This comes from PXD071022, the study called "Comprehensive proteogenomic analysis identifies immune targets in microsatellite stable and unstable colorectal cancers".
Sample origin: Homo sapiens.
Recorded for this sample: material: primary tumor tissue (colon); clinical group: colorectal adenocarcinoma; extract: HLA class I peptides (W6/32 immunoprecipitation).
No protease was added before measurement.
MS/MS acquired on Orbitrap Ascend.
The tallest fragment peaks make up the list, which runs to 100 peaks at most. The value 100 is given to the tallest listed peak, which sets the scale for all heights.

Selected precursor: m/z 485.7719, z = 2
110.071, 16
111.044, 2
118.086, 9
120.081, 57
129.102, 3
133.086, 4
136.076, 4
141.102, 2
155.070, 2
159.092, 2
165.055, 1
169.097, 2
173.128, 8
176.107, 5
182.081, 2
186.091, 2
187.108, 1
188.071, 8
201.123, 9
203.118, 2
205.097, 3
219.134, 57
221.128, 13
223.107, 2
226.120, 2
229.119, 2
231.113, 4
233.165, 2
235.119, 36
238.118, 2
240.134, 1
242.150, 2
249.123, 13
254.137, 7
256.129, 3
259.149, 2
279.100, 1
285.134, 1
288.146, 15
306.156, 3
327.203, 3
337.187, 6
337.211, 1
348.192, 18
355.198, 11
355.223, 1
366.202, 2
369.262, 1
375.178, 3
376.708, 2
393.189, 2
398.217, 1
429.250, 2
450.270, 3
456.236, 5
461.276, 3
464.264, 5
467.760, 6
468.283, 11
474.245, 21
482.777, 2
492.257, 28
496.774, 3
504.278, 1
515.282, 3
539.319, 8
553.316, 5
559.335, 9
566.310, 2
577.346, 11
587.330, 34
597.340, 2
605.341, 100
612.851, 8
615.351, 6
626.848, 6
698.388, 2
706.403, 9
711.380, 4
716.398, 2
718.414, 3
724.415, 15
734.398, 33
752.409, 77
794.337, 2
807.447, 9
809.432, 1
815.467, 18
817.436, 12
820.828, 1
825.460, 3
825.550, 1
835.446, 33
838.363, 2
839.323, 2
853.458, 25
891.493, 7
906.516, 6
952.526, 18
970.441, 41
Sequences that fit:
1) HPASVIFTV | confident
Monoisotopic mass: 969.5284 Da | Error: +0.9 ppm | Measured neutral mass: 969.529 Da | Order not shown by the fragments: H1-P2
Peak labels:
- imm. H, 110.07
- y1, 118.09
- imm. F, 120.08
- int PA-28, 141.10
- int PA, 169.10
- int SV, 187.11
- y2-18, 201.12
- y2, 219.13
- int FT-28, 221.13
- int FT-18, 231.11
- b2, 235.12
- int PAS-18, 238.12
- int FT, 249.12
- int PAS, 256.13
- b3-18, 288.15
- b3, 306.16
- y3-18, 348.19
- int PASV, 355.20
- y3, 366.20
- b4-18, 375.18
- b7^2, 376.71
- b4, 393.19
- y4-18, 461.28
- a5, 464.26
- int PASVI, 468.28
- b5-18, 474.25
- b5, 492.26
- a6, 577.35
- b6-18, 587.33
- b6, 605.34
- int PASVIF, 615.35
- y7-18, 718.41
- a7, 724.42
- b7-18, 734.40
- b7, 752.41
- y8-18, 815.47
- a8, 825.46
- b8-18, 835.45
- b8, 853.46